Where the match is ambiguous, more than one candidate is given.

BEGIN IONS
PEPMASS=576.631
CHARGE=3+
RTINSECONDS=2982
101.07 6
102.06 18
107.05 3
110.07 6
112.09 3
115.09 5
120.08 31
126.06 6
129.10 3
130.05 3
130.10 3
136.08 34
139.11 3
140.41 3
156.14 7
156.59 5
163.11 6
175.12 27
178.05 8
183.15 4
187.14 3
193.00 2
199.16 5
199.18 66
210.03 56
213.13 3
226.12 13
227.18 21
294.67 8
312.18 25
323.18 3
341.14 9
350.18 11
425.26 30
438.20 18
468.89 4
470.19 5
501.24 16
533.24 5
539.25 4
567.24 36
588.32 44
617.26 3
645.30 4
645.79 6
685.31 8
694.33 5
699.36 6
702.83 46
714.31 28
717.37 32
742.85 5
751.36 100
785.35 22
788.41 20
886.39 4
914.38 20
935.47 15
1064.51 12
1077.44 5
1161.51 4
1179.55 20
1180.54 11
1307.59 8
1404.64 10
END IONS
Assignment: IIPPQDEFAEYLHR
How sure: 99%
Also possible: none close
Molecular formula: C80H118N20O23
Theoretical neutral mass: 1726.8679 Da
Matched intensity: 77%
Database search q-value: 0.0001
Fragment annotation: Q immonium (101.07), E immonium (102.06), H immonium (110.07), R-NH3 immonium (112.09), F immonium (120.08), Y immonium (136.08), y2^2 (156.59), y1 (175.12), a2 (199.18), y3^2 (213.13), internal-PQ (226.12), b2 (227.18), y4^2 (294.67), y2 (312.18), internal-PQD (341.14), y5-H2O^2 (350.18), y3 (425.26), internal-PPQD (438.20), y11^3 (468.89), internal-PQDE (470.19), y12^3 (501.24), internal-PPQDE (567.24), y4 (588.32), internal-PQDEF (617.26), y10-H2O^2 (645.30), y10-NH3^2 (645.79), y5-H2O (699.36), y11^2 (702.83), internal-PPQDEF (714.31), y5 (717.37), y12-NH3^2 (742.85), y12^2 (751.36), y6 (788.41), y7 (935.47), y8 (1064.51), y9 (1179.55), y10 (1307.59)

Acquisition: Proteins were digested with trypsin. Note that the data were acquired on Q Exactive with HCD fragmentation.